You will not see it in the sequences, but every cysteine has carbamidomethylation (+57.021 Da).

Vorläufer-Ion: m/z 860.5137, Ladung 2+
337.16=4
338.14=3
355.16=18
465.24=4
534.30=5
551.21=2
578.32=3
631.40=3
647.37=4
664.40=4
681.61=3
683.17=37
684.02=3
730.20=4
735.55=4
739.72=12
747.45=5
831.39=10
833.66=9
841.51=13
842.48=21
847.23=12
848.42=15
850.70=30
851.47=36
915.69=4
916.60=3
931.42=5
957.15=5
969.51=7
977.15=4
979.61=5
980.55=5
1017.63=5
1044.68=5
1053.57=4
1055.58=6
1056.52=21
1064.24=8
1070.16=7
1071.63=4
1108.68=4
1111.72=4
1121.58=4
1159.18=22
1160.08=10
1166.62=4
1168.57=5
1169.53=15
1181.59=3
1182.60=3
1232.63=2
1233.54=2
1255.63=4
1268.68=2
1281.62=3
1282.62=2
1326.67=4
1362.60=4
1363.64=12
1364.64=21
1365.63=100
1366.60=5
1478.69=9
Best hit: QLIPVISDYLLSNLK(+4.03)
Reliability: 0.99
Alternative assignments: none found
Modified residues: a SILAC label on K15; Molecular formula: C80H130[2H]4N18O23; Share of listed intensity explained: 51%; Protein: Huntingtin (HTT, P42858); Protein positions: 2801-2815; Species: Homo sapiens; Measured neutral mass: 1719.013 Da
Fragment matches: 465.24 y4, 578.32 y5, 969.51 y8, 1056.52 y9, 1169.53 y10, 1268.68 y11, 1365.63 y12, 683.17 y12²⁺, 1478.69 y13, 739.72 y13²⁺, 355.16 b3, 551.21 b5, 664.40 b6, 1255.63 b11, 337.16 b3-H2O, 534.30 b5-NH3, 647.37 b6-NH3, 848.42 b8-H2O, 851.47 parent-H2O²⁺, 1366.60 y12 M+1

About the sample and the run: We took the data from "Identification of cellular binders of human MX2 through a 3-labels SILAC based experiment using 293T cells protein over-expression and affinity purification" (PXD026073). The biological material was derived from Homo sapiens. Conditions of this sample: strain: 293T; material: cell lysate; extract: streptavidin affinity purification. Protease used: trypsin. Which instrument? LTQ Orbitrap Velos. Fragment masses are of low resolution, good to about 0.5 m/z.